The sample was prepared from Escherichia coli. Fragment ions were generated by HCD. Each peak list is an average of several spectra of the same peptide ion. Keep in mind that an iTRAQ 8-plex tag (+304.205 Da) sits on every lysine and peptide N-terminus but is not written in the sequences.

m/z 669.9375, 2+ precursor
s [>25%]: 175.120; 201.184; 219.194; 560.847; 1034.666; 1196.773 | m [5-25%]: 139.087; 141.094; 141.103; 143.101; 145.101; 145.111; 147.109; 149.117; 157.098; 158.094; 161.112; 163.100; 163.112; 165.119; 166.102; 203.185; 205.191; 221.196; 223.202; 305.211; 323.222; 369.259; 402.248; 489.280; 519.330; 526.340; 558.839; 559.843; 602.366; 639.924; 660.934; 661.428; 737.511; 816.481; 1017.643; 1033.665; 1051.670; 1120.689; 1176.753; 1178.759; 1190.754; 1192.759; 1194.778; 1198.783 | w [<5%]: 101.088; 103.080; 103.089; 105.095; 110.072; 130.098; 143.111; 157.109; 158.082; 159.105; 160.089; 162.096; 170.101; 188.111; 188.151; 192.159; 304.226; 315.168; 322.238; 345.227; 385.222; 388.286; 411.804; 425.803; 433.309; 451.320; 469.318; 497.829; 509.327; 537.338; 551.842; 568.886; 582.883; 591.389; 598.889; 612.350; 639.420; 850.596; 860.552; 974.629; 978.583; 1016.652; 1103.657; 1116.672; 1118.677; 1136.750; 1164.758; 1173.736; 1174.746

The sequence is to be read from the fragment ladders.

Charge 2+ and m/z 669.9375 put the neutral mass of the precursor at 1337.860 Da.

y ladder, read from the C-terminal end, beginning with water plus a proton (19.018):
y1 175.120: +156.102 = R
y3 345.227: +170.107 = possibly A + V, or G + L/I (order not shown)
y4 402.248: +57.021 = G
y5 489.280: +87.032 = S
y6 602.366: +113.086 = L/I
From the last y ion to the whole peptide (MH+): 736.50 = K(+304.21) with the terminal +304.21

b fragments, read from the N-terminus, starting with one proton (1.007):
b1 737.511: +736.504 = K(+304.21) with the terminal +304.21
b2 850.596: +113.085 = L/I
b? 1051.670: +201.074 = possibly N + S (order not shown)
b? 1164.758: +113.088 = L/I
The last b ion falls 156.10 short of MH+ minus water, which corresponds to R

Joining the ladders at b 1051.670 and y 345.227: 57.02 = G

The peptide assignment is KLSGGIR, for which the calculated mass is 1337.860 Da. Note that the steps do not separate L from I.

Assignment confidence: confident, 99%
Peaks accounted for: 157.109 is y1-H2O; 158.094 is y1-NH3; 175.120 is y1; 305.211 is cleaved tag; 315.168 is int LSGG; 345.227 is y3; 385.222 is y4-NH3; 402.248 is y4; 489.280 is y5; 497.829 is b4++; 526.340 is b5++; 582.883 is b6++; 602.366 is y6; 660.934 is precursor-H2O++; 661.428 is precursor-NH3++; 737.511 is b1; 850.596 is b2; 1033.665 is b5-H2O; 1034.666 is b5-NH3; 1051.670 is b5; 1136.750 is a6; 1164.758 is b6